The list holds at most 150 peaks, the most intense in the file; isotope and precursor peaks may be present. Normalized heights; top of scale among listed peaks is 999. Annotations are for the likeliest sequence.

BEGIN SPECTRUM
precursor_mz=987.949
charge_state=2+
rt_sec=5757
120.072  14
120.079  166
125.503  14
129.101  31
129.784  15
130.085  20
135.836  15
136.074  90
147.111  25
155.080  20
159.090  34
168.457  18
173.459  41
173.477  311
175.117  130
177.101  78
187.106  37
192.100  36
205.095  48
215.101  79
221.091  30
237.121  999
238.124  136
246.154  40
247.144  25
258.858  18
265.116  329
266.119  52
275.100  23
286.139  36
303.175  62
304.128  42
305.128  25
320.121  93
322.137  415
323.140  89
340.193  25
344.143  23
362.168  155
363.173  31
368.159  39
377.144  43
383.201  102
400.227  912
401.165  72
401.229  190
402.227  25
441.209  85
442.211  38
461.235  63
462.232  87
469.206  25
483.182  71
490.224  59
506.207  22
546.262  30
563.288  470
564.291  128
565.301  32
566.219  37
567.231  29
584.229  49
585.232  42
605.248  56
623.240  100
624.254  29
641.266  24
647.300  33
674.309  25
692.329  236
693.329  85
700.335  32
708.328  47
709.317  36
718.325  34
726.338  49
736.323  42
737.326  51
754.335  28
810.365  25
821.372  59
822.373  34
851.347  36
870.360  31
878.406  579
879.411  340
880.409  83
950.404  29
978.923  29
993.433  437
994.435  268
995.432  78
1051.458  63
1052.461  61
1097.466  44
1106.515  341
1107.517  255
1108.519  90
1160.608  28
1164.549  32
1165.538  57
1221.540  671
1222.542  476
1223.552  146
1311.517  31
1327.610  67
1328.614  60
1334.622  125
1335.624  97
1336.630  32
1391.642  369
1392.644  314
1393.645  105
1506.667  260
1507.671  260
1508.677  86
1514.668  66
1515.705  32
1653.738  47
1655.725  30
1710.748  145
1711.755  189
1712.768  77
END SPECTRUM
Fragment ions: 120.079 = imm. F | 136.074 = imm. Y | 155.080 = internal PG | 159.090 = imm. W | 175.117 = y1 | 177.101 = internal GF-28 | 205.095 = internal GF | 221.091 = internal YG | 237.121 = a2 | 238.124 = a2 isotope | 246.154 = y2 | 265.116 = b2 | 266.119 = b2 isotope | 286.139 = internal DGL | 303.175 = y3 | 304.128 = b3-18 | 320.121 = internal GFD | 322.137 = b3 | 323.140 = b3 isotope | 344.143 = internal DLD | 368.159 = internal YGF | 377.144 = internal GFDG | 383.201 = y4-17 | 400.227 = y4 | 401.165 = internal DGLD | 401.229 = y4 isotope | 441.209 = a4 | 442.211 = a4 isotope | 469.206 = b4 | 483.182 = internal YGFD | 546.262 = y5-17 | 563.288 = y5 | 564.291 = y5 isotope | 566.219 = b5-18 | 584.229 = b5 | 623.240 = b6-18 | 692.329 = y6 | 693.329 = y6 isotope | 726.338 = a7 | 736.323 = b7-18 | 754.335 = b7 | 851.347 = b8-18 | 878.406 = y7 | 879.411 = y7 isotope | 880.409 = y7 2nd isotope | 978.923 = precursor-18^2+ | 993.433 = y8 | 994.435 = y8 isotope | 995.432 = y8 2nd isotope | 1097.466 = b10 | 1106.515 = y9 | 1107.517 = y9 isotope | 1108.519 = y9 2nd isotope | 1221.540 = y10 | 1222.542 = y10 isotope | 1223.552 = y10 2nd isotope | 1334.622 = y11 | 1335.624 = y11 isotope | 1336.630 = y11 2nd isotope | 1391.642 = y12 | 1392.644 = y12 isotope | 1393.645 = y12 2nd isotope | 1506.667 = y13 | 1507.671 = y13 isotope | 1508.677 = y13 2nd isotope | 1653.738 = y14 | 1710.748 = y15 | 1711.755 = y15 isotope | 1712.768 = y15 2nd isotope
Call: TYGFDGLDLDWEYPGAR (0.99)
Mods: none
Chemical formula: C91H123N21O29
Theoretical neutral mass: 1973.8796 Da
Backbone bonds with an ion: 15 of 16
Protein: Acidic mammalian chitinase (ROHU_025722, A0A498MHA1)
Species: Labeo rohita
Observed mass: 1973.883 Da
Likely also present: DVFVWYLTEGC[Carbamidomethyl]ESQIK (2+, m/z 987.47): 147.111 = y1 | 215.101 = b2 | 362.168 = b3 | 461.235 = b4 | 821.372 = y7 | 1051.458 = y9 | 1164.549 = y10 | 1327.610 = y11

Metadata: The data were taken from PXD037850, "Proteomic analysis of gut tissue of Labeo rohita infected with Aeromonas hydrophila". The sample comes from Labeo rohita. Recorded for this sample: material: intestine tissue; treatment: vehicle (PBS injection); time: 48 hours post infection. The enzyme used for digestion was trypsin. MS instrument: Orbitrap Fusion | fragmentation: HCD.